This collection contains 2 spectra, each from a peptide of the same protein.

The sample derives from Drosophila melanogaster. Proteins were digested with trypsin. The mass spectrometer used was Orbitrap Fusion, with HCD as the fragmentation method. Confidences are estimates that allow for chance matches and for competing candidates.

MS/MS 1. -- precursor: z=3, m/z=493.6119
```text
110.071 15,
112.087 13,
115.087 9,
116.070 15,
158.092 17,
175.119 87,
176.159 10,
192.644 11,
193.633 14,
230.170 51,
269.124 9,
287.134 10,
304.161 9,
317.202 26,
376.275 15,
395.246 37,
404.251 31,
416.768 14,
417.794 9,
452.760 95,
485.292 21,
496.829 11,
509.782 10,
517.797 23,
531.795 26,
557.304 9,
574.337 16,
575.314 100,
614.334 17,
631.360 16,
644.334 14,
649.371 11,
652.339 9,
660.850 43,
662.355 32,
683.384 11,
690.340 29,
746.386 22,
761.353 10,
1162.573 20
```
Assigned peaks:
  112.087 immonium R-NH3
  158.092 y1-NH3
  175.119 y1
  230.170 tag ion
  287.134 y2-NH3
  304.161 y2
  317.202 b1
  395.246 b3(2+)
  452.760 b4(2+)
  531.795 b6(2+)
  557.304 y5-H2O
  575.314 y5
  690.340 y6
Possible peptides:
- (tmt)-SK(tmt)DN(deam)GTLER (near certain)

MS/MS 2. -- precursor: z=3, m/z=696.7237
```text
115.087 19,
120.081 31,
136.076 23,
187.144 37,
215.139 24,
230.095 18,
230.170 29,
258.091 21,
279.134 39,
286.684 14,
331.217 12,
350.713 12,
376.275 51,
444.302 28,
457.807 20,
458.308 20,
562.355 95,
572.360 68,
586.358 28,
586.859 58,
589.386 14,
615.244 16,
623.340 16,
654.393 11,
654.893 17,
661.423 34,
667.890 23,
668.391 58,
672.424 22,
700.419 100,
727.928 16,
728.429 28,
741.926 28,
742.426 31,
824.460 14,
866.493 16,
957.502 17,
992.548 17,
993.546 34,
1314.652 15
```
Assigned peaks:
  230.170 tag ion
  331.217 b1
  376.275 y1
  444.302 b2
  562.355 y2
  572.360 b3
  615.244 int PC(cam)IED
  661.423 y3
  672.424 a4
  700.419 b4
  957.502 b6
  1314.652 b9
Possible peptides:
- (tmt)-TIQQPC(cam)IEDLVWK(tmt) (near certain)

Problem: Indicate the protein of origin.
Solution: CAP, isoform R (CAP, Q966V0).